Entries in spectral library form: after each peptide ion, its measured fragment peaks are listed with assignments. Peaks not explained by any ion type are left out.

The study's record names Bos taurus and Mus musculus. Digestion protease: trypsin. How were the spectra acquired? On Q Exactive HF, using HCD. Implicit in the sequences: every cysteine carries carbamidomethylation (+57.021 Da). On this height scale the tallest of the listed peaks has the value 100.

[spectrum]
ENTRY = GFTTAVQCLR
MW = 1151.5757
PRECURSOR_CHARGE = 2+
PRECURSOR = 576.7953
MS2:
84.045, Intensität 17 [immonium Q-NH3]
86.097, Intensität 81 [immonium L/I]
101.071, Intensität 13 [immonium Q]
120.081, Intensität 49 [immonium F]
175.120, Intensität 56 [y1]
177.102, Intensität 89 [a2]
205.097, Intensität 38 [b2]
288.134, Intensität 14 [b3-H2O]
306.145, Intensität 11 [b3]
448.232, Intensität 26 [y3]
675.359, Intensität 100 [y5]
746.398, Intensität 89 [y6]
847.446, Intensität 47 [y7]
948.495, Intensität 28 [y8]
Match probability: 0.99

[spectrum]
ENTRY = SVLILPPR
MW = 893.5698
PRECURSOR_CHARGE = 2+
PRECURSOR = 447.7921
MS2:
72.081, Intensität 7 [immonium V]
86.097, Intensität 63 [immonium L/I]
159.113, Intensität 100 [a2]
175.119, Intensität 22 [y1]
187.108, Intensität 77 [b2]
199.181, Intensität 40 [internal-LI-CO]
211.144, Intensität 5 [internal-LP]
227.175, Intensität 24 [internal-LI]
255.145, Intensität 5 [y2-NH3]
272.171, Intensität 9 [y2]
300.192, Intensität 41 [b3]
351.212, Intensität 5 [y3-H2O]
352.198, Intensität 22 [y3-NH3]
369.224, Intensität 67 [y3]
413.276, Intensität 7 [b4]
465.280, Intensität 5 [y4-NH3]
482.309, Intensität 85 [y4]
595.393, Intensität 44 [y5]
708.477, Intensität 31 [y6]
Match probability: 0.99

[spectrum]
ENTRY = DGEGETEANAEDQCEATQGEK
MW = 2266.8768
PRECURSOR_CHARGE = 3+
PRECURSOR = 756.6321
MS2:
173.056, Intensität 40 [b2]
186.089, Intensität 26 [internal-AN]
187.071, Intensität 47 [internal-GE]
213.089, Intensität 15 [internal-ET-H2O]
231.097, Intensität 19 [internal-ET]
244.093, Intensität 45 [internal-DQ]
288.118, Intensität 19 [internal-GET]
302.099, Intensität 28 [b3]
333.176, Intensität 72 [y3]
359.118, Intensität 16 [b4]
444.210, Intensität 18 [y4-NH3]
461.233, Intensität 36 [y4]
488.164, Intensität 18 [b5]
562.286, Intensität 79 [y5]
633.319, Intensität 85 [y6]
700.244, Intensität 24 [b7-H2O]
718.252, Intensität 23 [b7]
744.354, Intensität 19 [y7-H2O]
762.359, Intensität 98 [y7]
771.283, Intensität 29 [b8-H2O]
789.278, Intensität 20 [b8]
903.339, Intensität 23 [b9]
905.362, Intensität 17 [y8-NH3]
922.392, Intensität 100 [y8]
974.363, Intensität 29 [b10]
1033.426, Intensität 47 [y9-NH3]
1050.436, Intensität 15 [y9]
1165.471, Intensität 46 [y10]
1294.513, Intensität 19 [y11]
Match probability: 0.99

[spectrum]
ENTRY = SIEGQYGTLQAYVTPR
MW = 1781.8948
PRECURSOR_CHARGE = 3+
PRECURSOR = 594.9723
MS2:
136.075, Intensität 58 [immonium Y]
173.128, Intensität 100 [a2]
175.118, Intensität 22 [y1]
201.121, Intensität 36 [b2]
228.133, Intensität 19 [y4-NH3++]
255.144, Intensität 36 [y2-NH3]
272.169, Intensität 15 [y2]
373.219, Intensität 29 [y3]
472.285, Intensität 64 [y4]
635.344, Intensität 52 [y5]
706.377, Intensität 61 [y6]
834.444, Intensität 29 [y7]
947.506, Intensität 16 [y8]
Match probability: 0.99

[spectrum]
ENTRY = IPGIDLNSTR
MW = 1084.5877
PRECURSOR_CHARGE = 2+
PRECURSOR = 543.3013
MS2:
86.097, Intensität 100 [immonium L/I]
175.119, Intensität 27 [y1]
183.149, Intensität 41 [a2]
211.144, Intensität 22 [b2]
268.167, Intensität 20 [b3]
383.191, Intensität 13 [internal-PGID]
486.758, Intensität 57 [y9++]
590.325, Intensität 32 [y5]
705.355, Intensität 39 [y6]
875.455, Intensität 60 [y8]
972.505, Intensität 14 [y9]
Match probability: 0.99